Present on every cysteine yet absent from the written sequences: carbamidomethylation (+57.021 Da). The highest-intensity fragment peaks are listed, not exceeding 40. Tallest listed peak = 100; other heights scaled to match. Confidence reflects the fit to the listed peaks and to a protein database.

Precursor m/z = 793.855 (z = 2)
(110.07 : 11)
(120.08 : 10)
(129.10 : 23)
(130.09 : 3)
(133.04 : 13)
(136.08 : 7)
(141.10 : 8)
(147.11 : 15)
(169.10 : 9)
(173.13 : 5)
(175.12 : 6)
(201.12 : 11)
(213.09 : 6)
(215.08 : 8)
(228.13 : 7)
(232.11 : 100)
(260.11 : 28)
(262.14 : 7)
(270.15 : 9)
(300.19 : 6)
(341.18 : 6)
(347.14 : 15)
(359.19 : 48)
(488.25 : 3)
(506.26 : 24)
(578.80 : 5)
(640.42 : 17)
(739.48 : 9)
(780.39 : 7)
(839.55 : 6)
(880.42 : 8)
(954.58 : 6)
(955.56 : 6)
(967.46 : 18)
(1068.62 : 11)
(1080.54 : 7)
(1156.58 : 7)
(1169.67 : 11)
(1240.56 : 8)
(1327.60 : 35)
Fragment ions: immonium F (120.08), y1-H2O (129.10), y1-NH3 (130.09), a1 (133.04), y1 (147.11), int LS-CO (173.13), int LS (201.12), int PD (213.09), a2 (232.11), b2 (260.11), y2 (262.14), y3-H2O (341.18), b3 (347.14), y3 (359.19), y4-H2O (488.25), y4 (506.26), y7 (880.42), y8 (967.46), y9 (1080.54), y10 (1240.56), y11 (1327.60)
Candidates:
  CVSCLSTCIFPDK (99%)
Chemical formula: C66H107N17O22S3
Monoisotopic mass: 1585.6939 Da
Explained intensity: 72%
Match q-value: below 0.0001
From protein: GDP-L-fucose synthase (NEMVEDRAFT_v1g124032, A7SMS4)
Position in protein: 119-131

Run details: This one is from Nematostella vectensis. Proteins were cut into peptides with trypsin. Instrument: Q Exactive; fragmentation: HCD.